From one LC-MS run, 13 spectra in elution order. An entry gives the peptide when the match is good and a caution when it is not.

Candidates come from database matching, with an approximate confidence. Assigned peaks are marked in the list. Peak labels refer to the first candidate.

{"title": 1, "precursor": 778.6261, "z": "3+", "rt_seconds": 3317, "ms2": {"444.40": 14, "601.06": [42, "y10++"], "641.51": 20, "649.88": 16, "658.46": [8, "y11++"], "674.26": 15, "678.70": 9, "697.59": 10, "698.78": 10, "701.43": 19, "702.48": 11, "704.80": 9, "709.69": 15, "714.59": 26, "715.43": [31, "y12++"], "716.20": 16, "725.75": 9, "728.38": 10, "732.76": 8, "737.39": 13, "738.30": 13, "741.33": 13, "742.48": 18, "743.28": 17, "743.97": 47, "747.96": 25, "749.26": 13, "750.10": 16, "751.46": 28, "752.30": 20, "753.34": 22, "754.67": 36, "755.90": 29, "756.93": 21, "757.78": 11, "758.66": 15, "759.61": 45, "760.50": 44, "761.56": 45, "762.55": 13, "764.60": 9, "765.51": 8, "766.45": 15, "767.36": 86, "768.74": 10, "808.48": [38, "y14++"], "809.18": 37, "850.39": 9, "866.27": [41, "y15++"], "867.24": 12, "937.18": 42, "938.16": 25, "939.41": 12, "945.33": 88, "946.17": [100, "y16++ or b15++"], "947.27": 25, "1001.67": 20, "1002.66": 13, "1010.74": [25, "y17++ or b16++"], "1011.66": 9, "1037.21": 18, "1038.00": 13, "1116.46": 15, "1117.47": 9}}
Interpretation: QWEC[+57.0215]DGENDC[+71.0371]HDQSDEAPK
Conf.: long shot, 30%
Not ruled out: -

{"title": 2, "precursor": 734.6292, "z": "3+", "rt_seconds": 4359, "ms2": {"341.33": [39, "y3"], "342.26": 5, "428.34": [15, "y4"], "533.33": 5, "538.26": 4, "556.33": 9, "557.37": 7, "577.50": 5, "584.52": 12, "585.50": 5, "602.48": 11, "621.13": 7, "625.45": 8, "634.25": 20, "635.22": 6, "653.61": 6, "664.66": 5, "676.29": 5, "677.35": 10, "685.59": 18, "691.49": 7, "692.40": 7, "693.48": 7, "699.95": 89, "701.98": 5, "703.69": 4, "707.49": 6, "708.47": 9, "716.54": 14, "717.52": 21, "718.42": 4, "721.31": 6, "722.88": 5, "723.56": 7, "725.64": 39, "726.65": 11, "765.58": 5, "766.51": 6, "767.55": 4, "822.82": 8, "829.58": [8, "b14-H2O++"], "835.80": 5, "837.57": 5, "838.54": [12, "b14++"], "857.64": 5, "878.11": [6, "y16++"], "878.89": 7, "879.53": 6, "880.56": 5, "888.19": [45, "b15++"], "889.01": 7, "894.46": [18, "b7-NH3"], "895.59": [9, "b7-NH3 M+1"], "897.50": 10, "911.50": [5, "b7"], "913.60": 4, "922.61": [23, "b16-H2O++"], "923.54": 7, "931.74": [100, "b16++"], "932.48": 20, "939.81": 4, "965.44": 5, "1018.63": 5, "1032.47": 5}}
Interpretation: C[+57.0215]IC[+71.0371]NEGYSGEDC[+57.0215]SEVSPPK
Conf.: long shot, 35%
Not ruled out: -

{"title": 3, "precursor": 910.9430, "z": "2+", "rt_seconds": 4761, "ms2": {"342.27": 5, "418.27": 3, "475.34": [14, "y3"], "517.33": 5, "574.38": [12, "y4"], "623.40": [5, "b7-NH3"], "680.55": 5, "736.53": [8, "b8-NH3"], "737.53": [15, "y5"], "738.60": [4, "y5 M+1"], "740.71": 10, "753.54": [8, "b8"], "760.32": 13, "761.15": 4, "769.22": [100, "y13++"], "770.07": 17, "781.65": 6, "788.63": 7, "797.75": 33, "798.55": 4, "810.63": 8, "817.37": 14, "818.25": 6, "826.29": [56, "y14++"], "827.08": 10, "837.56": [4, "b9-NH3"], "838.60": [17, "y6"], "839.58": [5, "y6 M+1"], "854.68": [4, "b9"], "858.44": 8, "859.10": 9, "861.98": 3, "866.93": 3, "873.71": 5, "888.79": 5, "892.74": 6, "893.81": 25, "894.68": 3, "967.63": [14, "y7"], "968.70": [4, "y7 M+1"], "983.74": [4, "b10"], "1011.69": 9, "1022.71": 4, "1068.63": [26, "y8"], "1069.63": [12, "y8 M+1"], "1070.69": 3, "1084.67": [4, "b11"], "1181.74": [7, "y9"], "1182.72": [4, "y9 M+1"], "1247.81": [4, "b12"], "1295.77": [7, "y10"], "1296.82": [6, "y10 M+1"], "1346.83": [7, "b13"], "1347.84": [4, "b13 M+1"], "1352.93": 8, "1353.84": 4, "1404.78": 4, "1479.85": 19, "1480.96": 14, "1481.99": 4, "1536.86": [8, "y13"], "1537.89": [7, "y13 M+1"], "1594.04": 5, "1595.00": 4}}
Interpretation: VANPSGNLTETYVQD[+57.0215]R
Conf.: likely, 70%
Not ruled out: -

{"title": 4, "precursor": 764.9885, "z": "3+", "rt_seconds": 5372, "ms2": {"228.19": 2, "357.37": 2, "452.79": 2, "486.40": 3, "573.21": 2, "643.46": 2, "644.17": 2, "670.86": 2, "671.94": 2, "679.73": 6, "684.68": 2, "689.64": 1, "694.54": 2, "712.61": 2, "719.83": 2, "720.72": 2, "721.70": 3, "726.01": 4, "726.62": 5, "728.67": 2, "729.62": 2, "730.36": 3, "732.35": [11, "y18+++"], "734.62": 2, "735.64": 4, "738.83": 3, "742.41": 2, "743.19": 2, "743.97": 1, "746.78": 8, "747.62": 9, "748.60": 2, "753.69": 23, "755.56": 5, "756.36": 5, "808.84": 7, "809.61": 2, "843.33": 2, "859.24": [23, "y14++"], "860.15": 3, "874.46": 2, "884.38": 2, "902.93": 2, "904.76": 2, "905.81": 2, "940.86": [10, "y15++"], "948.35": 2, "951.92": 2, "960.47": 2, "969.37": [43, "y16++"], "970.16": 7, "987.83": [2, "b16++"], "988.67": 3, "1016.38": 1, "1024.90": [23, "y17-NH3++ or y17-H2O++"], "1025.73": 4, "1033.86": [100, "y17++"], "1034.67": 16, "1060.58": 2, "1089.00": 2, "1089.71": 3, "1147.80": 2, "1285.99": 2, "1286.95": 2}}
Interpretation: VQEGYTC[+71.0371]DC[+57.0215]FDGYHLDTAK
Conf.: long shot, 35%
Not ruled out: -

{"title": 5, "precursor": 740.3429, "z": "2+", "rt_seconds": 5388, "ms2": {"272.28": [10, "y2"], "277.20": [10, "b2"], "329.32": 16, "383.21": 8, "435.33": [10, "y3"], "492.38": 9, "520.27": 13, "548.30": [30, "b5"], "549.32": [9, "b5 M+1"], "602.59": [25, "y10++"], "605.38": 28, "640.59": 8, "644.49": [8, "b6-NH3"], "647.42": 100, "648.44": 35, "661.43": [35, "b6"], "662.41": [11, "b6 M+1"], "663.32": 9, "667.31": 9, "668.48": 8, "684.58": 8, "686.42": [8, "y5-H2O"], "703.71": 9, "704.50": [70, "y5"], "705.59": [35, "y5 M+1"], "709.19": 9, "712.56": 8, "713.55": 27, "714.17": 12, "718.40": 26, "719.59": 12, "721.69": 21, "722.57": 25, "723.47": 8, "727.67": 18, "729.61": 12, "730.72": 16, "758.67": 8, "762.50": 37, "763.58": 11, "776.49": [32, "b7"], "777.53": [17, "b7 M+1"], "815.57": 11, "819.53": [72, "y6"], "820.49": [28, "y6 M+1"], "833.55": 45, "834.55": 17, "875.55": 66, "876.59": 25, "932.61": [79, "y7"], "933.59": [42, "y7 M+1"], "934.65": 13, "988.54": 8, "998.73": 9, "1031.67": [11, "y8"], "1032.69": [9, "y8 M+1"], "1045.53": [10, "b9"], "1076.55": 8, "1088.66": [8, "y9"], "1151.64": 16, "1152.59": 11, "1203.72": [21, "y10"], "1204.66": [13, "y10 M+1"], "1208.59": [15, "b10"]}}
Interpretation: FEDGVLDPD[+57.0215]YPR
Conf.: toss-up, 40%
Not ruled out: FEDGVLD[+57.0215]PDYPR (long shot, 30%)
The site of the modification is ambiguous.

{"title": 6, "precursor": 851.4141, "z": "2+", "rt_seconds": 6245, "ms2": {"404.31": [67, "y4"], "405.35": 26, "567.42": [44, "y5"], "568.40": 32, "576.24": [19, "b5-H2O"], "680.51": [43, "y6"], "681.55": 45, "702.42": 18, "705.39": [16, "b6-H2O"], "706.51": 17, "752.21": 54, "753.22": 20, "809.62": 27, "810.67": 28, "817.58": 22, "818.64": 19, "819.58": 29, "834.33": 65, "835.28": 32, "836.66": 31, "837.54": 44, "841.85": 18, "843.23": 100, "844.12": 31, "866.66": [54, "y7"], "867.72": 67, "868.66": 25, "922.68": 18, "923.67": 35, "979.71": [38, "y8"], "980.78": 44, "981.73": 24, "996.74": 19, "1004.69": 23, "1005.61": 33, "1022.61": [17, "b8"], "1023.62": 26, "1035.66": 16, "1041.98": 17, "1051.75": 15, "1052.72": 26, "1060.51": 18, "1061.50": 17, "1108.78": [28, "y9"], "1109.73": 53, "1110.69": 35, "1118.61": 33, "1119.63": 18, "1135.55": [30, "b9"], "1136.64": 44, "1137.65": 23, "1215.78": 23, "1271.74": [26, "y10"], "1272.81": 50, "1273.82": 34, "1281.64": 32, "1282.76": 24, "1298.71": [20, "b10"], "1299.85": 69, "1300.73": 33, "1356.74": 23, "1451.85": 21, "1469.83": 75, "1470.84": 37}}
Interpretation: EATEYEIE[+57.0215]LYGISK
Conf.: likely, 75%
Not ruled out: -

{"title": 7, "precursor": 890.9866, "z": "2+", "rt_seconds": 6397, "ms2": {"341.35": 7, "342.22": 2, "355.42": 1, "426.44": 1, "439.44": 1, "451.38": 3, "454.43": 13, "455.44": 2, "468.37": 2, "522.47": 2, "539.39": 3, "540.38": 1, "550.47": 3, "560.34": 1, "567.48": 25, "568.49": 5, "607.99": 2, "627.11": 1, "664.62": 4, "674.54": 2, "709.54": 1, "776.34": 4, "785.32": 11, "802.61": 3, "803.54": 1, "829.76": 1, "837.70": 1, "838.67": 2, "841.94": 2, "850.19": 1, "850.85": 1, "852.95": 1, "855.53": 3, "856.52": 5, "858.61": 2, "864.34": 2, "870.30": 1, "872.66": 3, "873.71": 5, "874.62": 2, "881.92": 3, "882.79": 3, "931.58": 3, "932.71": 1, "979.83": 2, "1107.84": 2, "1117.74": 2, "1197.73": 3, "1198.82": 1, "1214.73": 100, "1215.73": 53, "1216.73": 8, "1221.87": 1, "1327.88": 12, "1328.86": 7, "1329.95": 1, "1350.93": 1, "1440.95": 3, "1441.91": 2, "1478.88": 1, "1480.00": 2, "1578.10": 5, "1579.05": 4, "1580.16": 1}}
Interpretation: unidentified

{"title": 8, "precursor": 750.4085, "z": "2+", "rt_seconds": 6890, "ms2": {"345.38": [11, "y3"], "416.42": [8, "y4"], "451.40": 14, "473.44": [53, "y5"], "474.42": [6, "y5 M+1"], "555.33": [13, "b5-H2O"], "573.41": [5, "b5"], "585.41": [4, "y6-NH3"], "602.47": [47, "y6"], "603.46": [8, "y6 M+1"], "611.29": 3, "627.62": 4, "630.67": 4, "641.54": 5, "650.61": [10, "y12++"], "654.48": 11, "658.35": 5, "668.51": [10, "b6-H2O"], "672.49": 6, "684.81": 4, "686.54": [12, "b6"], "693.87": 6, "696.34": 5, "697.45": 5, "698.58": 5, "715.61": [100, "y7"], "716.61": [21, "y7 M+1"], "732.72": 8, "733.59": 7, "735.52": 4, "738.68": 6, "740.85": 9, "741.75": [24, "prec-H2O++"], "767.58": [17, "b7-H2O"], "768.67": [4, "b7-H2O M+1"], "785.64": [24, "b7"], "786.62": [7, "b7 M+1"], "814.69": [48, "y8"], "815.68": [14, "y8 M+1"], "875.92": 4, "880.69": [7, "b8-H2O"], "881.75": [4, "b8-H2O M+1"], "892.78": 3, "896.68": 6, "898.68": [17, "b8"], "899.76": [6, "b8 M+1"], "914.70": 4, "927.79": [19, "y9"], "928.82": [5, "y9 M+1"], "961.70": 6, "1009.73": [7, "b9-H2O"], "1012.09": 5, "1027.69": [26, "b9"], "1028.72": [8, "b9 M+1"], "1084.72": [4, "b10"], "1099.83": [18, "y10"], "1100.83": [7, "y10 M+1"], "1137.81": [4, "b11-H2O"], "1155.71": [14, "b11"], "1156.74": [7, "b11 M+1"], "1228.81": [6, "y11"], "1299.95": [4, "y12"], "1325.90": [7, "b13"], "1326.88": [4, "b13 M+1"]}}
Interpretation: LSAED[+57.0215]LVLEGAGLR
Conf.: likely, 70%
Not ruled out: -

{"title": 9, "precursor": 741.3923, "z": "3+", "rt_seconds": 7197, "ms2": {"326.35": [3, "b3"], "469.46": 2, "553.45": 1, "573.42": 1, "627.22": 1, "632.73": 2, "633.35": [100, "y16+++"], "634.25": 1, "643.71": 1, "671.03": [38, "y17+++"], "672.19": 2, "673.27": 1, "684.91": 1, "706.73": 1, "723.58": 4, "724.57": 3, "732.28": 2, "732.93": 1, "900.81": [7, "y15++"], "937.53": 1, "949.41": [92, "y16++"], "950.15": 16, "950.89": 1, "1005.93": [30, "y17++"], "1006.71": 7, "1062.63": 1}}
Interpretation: VLLPPEALHWEPD[+57.0215]DAPIPR
Conf.: long shot, 20%
Not ruled out: VLLPPEALHWEPDD[+57.0215]APIPR (long shot, 15%)
The site of the modification is ambiguous.

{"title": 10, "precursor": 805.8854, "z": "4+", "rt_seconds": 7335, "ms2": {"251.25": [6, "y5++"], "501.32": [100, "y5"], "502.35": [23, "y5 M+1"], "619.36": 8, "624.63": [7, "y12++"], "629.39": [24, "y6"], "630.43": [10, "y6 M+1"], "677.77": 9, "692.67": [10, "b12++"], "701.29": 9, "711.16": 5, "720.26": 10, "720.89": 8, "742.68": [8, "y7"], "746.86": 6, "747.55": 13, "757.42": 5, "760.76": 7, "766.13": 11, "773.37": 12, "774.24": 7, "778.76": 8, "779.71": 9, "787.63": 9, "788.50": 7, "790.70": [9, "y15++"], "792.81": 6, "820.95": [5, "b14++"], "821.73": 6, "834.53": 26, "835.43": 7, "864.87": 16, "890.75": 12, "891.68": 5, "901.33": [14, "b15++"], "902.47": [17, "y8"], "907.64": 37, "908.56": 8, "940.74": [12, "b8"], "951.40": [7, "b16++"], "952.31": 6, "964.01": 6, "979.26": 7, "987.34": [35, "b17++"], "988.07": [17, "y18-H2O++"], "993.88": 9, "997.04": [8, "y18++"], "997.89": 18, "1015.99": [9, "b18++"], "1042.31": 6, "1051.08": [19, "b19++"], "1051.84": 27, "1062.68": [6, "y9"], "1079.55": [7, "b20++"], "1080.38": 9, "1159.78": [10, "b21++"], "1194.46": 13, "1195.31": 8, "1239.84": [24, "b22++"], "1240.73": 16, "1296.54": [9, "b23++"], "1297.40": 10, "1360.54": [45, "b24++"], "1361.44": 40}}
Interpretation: LEELENLVSSLREQC[+57.0215]TAGAGC[+57.0215]C[+57.0215]LQPATGR with an M+1 precursor
Conf.: likely, 75%
Not ruled out: LEELEN[+0.9840]LVSSLREQC[+57.0215]TAGAGC[+57.0215]C[+57.0215]LQPATGR (long shot, 25%)
A deamidated peptide is hard to tell from a heavier isotope of the unmodified one.

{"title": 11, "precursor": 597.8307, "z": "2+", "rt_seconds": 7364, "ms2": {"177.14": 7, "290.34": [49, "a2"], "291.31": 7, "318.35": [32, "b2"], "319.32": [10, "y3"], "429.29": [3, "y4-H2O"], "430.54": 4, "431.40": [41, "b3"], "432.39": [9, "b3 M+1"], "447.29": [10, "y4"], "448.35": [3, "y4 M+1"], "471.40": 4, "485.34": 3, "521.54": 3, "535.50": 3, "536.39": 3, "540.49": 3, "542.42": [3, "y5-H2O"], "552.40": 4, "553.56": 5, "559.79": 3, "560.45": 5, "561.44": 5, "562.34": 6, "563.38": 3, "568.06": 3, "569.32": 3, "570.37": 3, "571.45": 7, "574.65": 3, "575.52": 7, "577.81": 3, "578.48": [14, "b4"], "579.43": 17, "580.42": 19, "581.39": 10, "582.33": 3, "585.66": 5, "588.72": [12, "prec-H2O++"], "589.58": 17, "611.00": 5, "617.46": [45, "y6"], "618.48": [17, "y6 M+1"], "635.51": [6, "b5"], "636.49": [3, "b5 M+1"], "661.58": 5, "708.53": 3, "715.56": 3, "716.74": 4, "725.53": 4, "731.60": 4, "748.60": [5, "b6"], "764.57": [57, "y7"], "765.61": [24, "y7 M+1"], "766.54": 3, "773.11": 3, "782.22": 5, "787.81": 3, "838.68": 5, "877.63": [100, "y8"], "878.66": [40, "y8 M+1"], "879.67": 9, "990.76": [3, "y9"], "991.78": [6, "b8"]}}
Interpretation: [+57.0215]-FLLFGIQDGK
Conf.: very likely, 85%
Not ruled out: -
Chemical formula: C57H87N13O15; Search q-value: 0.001; Order not shown by the fragments: G9-K10

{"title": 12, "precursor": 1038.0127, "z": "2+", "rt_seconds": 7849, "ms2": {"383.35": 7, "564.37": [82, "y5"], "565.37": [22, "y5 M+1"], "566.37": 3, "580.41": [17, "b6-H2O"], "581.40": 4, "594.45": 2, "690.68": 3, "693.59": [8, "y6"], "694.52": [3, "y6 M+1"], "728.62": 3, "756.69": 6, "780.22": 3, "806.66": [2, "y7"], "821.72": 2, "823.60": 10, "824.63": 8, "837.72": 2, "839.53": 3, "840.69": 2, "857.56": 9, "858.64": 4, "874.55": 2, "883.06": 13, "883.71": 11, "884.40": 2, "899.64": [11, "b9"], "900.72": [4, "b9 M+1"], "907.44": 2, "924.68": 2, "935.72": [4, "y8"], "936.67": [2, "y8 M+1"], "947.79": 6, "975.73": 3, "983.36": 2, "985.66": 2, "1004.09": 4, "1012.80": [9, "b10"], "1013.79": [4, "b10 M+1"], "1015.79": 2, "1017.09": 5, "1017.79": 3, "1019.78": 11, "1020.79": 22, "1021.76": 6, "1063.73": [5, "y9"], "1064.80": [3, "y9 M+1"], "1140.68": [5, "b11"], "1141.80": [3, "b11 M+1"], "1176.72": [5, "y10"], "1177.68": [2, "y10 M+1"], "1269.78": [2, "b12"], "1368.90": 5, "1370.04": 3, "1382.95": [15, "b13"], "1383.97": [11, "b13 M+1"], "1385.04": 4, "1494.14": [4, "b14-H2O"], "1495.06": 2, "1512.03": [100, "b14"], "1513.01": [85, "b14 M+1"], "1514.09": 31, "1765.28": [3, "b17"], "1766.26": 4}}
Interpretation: VPGDQTSTIIQELEPGVEY
Conf.: very likely, 90%
Not ruled out: -
Chemical formula: C91H143N21O34; Specificity: one end was not made by the enzyme; Order not shown by the fragments: V1-I9, P15-V17, E18-Y19

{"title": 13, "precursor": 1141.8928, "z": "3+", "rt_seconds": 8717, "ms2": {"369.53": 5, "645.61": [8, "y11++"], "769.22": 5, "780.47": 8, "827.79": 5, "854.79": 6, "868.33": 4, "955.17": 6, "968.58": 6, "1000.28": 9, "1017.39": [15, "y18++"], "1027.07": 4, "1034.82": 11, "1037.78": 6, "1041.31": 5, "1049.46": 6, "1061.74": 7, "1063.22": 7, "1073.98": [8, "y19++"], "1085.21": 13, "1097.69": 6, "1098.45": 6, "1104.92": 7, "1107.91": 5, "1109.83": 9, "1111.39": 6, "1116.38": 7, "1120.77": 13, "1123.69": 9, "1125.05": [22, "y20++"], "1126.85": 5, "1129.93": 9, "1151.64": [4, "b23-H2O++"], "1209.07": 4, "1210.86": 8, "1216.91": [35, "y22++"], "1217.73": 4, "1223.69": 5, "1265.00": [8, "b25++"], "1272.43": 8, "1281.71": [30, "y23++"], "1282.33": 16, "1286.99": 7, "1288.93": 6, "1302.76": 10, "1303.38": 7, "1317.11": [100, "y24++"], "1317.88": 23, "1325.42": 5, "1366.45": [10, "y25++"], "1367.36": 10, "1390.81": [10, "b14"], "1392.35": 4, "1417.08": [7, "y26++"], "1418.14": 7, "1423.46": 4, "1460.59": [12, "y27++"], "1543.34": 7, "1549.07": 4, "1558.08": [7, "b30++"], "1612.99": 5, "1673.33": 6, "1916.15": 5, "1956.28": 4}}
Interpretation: IESSSSTVAEGQTLDLSC[+57.0215]VVAGQAHAQ[+0.9840]VTWYK
Conf.: toss-up, 40%
Not ruled out: IESSSSTVAEGQTLDLSC[+57.0215]VVAGQ[+0.9840]AHAQVTWYK (long shot, 35%)
The site of the modification is ambiguous.

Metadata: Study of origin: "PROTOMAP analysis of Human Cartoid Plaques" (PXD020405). The material is from Homo sapiens. The study compares the proteome of ruptured (ulcerated) regions of human carotid atherosclerotic plaques with stable plaque tissue from the same specimens, using the PROTOMAP approach. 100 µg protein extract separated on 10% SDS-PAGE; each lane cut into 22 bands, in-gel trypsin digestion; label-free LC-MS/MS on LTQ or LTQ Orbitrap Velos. Digest: trypsin. Fragmentation = CID. Low-resolution MS/MS; allow 0.5 m/z on fragment masses.